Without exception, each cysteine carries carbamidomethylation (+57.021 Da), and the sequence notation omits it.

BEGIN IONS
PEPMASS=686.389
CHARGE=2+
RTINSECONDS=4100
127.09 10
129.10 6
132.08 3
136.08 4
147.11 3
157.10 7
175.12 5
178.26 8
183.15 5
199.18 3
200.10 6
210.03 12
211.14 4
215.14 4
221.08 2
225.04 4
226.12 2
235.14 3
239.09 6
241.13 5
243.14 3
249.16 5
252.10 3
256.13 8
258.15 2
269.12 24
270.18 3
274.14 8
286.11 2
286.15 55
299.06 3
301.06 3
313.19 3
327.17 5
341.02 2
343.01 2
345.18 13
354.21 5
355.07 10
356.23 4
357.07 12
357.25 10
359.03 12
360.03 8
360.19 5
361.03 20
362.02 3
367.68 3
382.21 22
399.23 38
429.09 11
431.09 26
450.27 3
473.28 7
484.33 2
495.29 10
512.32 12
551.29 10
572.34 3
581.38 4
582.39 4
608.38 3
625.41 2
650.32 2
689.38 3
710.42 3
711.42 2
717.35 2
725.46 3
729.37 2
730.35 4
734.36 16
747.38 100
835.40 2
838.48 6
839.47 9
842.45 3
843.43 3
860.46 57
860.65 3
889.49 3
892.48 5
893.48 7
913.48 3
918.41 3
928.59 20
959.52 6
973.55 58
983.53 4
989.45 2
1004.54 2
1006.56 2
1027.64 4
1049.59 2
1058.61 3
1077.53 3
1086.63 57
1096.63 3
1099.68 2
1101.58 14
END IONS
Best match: NK[+43.0058]LILPGLMSSR, 0.85 or something unlisted, 0.15
Mods: carbamylation on K2
Chemical formula: C59H106N18O17S
Monoisotopic mass: 1370.7704 Da
Explained intensity: 50%
Protein match: Methanethiol oxidase (Selenbp2, A0A0R4J135)
Residues: 92-103
Precursor neutral mass: 1370.763 Da
Order taken from the database: N1-K2, G7-S11
Assigned peaks: 747.38 -> y7; 973.55 -> y9; 860.46 -> y8; 1086.63 -> y10; 286.15 -> b2; 399.23 -> b3; 269.12 -> b2-17; 382.21 -> b3-17; 512.32 -> b4; 495.29 -> b4-17; 175.12 -> y1; 183.15 -> int(LP-28); 730.35 -> y7-17; 211.14 -> int(LP); 608.38 -> b5-17; 842.45 -> y8-18; 650.32 -> y6; 484.33 -> a4; 729.37 -> y7-18

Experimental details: Organism: Mus musculus. Experimental condition: material: liver; time: adult; extract: 80S ribosome (monosome) proteins. Digestion of the proteins employed trypsin. Mass spectrometer: Orbitrap Fusion Lumos. Fragmentation method: HCD.